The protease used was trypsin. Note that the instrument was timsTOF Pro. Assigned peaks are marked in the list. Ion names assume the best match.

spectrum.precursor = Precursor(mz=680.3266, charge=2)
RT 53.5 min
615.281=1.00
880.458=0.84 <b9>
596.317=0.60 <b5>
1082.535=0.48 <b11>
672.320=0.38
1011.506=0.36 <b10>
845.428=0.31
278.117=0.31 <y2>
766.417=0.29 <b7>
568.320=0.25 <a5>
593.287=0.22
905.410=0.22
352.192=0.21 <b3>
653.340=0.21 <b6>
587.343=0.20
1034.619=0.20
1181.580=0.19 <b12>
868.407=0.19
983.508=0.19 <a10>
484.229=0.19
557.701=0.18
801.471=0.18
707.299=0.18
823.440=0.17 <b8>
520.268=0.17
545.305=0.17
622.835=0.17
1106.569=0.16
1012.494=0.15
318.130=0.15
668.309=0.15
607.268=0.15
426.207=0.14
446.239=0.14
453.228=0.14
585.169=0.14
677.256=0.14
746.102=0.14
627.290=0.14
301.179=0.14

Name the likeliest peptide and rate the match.
TLHMIGLGGMAVC[Carbamidomethyl]
Match confidence: almost certain
Could also be: none close

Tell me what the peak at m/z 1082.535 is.
m/z 1082.535 is labelled b11, which refers to the first 11 residues (TLHMIGLGGMA), charge 1+.

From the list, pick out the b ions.
b3, b5, b6, b7, b8, b9, b10, b11 and b12.